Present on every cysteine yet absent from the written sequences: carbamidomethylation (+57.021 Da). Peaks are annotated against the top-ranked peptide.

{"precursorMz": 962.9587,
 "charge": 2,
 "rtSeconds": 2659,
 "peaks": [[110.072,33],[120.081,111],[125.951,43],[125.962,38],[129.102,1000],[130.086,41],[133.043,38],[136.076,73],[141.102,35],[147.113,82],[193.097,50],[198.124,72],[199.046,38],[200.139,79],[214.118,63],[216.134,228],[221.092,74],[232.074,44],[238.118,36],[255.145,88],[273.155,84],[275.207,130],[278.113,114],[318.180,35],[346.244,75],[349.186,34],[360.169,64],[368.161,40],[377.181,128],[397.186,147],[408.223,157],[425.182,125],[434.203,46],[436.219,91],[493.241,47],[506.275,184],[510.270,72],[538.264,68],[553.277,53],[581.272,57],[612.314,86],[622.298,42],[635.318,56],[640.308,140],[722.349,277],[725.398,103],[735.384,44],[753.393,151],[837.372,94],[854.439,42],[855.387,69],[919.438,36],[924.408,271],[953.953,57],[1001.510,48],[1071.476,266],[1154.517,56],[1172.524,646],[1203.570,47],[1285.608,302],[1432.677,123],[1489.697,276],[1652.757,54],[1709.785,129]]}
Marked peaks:
mz,ion
147.113,y1
275.207,y2
346.244,y3
506.275,y4
635.318,y5
722.349,y6
837.372,y7
924.408,y8
1071.476,y9
1172.524,y10
1285.608,y11
1432.677,y12
1489.697,y13
1652.757,y14
1709.785,y15
855.387,y15(2+)
919.438,y16(2+)
216.134,b2
273.155,b3
436.219,b4
493.241,b5
640.308,b6
753.393,b7
854.439,b8
1001.510,b9
1203.570,b11
129.102,y1-H2O
130.086,y1-NH3
1154.517,y10-H2O
198.124,b2-H2O
255.145,b3-H2O
622.298,b6-H2O
735.384,b7-H2O
408.223,a4
612.314,a6
725.398,a7
953.953,p-H2O(2+)
193.097,internal-GY-CO
200.139,internal-AK
221.092,internal-GY
232.074,internal-CA
278.113,internal-GYG
318.180,internal-GFI
349.186,internal-KGY
360.169,internal-CAK
368.161,internal-YGF
425.182,internal-GYGF
120.081,imm. F
133.043,imm. C(cam)
136.076,imm. Y
Ranking: {"SKGYGFITFSDSECAKK": 0.99}
Calculated monoisotopic mass: 1923.9037 Da
Mass error: -0.4 ppm
Intensity explained: 88%
Bond coverage: 16 of 16
Source protein: RNA-binding protein 39 (RBM39, Q14498)
Protein's organism: Homo sapiens
Precursor neutral mass: 1923.903 Da

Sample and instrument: The material is from Homo sapiens. Conditions of this sample: strain: Daudi; material: Burkitt lymphoma cells; extract: phosphotyrosine enrichment; method: Q Exactive LC-MS/MS. The digesting enzyme was trypsin. The fragments were produced by HCD.